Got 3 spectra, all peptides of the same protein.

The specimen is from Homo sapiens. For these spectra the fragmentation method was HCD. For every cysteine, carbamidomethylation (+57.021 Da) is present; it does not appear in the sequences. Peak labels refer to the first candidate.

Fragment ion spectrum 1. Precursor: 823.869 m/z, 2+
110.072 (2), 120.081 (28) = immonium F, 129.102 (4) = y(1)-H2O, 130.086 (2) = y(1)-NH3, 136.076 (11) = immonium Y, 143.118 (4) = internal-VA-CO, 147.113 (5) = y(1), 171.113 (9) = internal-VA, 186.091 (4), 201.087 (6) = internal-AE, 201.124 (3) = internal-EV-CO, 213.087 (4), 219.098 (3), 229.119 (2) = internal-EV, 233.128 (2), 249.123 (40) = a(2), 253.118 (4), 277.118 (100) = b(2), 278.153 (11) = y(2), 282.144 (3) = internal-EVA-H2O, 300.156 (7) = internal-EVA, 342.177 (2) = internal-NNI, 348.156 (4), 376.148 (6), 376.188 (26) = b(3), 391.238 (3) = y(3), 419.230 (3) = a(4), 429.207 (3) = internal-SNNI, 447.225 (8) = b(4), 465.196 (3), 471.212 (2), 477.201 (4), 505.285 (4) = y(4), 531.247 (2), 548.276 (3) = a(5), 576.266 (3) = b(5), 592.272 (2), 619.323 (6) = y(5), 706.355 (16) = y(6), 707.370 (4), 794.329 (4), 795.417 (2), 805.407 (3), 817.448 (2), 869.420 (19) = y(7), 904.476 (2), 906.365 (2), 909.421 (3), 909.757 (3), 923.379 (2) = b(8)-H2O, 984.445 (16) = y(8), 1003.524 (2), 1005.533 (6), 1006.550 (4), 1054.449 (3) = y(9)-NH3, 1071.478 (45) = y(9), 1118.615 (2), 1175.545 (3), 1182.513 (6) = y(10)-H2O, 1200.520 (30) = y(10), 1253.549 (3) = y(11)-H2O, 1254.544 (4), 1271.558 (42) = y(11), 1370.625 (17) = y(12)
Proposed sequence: FEVAESDYSNNIMK (confidence 0.99)

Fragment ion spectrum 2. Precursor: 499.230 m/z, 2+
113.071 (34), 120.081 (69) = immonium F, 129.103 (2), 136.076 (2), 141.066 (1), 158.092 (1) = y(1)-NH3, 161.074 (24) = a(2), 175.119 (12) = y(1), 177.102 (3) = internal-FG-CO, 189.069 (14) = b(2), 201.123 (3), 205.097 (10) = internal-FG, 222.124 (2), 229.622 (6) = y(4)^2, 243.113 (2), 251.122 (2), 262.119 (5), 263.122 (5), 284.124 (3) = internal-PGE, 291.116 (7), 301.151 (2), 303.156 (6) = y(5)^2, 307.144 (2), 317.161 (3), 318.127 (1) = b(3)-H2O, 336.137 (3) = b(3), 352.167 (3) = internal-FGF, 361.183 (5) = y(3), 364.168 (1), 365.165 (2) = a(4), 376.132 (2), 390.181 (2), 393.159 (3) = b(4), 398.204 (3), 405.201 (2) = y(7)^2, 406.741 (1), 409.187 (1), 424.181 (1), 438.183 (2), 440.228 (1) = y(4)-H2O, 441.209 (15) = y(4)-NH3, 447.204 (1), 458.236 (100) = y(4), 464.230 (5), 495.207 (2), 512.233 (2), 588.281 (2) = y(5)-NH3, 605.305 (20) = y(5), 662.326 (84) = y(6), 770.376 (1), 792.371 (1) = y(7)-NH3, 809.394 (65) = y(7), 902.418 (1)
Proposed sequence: GMFGFPGER (confidence 0.99)

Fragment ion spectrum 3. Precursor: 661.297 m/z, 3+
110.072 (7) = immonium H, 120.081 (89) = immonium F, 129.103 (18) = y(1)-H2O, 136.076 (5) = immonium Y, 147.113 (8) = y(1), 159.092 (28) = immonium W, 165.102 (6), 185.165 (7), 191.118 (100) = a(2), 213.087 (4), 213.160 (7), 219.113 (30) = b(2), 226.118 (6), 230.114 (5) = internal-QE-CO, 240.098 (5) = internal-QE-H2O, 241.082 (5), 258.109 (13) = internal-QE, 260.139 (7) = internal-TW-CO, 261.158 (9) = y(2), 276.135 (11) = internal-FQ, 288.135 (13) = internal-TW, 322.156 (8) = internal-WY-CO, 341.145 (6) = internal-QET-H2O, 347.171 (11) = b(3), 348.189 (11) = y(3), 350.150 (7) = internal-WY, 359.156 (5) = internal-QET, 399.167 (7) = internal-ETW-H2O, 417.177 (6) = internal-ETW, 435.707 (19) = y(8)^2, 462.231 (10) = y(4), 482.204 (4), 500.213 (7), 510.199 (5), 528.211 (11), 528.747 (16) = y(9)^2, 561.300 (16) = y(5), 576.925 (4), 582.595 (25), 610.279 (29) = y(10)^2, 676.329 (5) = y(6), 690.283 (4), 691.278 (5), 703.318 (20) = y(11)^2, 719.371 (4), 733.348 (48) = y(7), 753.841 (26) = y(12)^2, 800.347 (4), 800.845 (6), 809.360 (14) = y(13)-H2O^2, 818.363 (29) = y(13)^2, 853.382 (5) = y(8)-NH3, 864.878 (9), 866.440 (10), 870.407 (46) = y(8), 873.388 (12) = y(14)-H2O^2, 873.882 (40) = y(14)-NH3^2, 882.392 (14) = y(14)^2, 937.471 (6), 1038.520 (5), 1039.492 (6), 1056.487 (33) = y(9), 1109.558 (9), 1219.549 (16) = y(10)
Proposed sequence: AFQETWYWHGDVNSNK (confidence 0.99)

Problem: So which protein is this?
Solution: Lysyl oxidase homolog 2 (LOXL2, Q9Y4K0).

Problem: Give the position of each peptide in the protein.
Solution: GMFGFPGER (232-240), AFQETWYWHGDVNSNK (488-503), FEVAESDYSNNIMK (718-731).

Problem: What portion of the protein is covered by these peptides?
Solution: 39/774 residues (5%).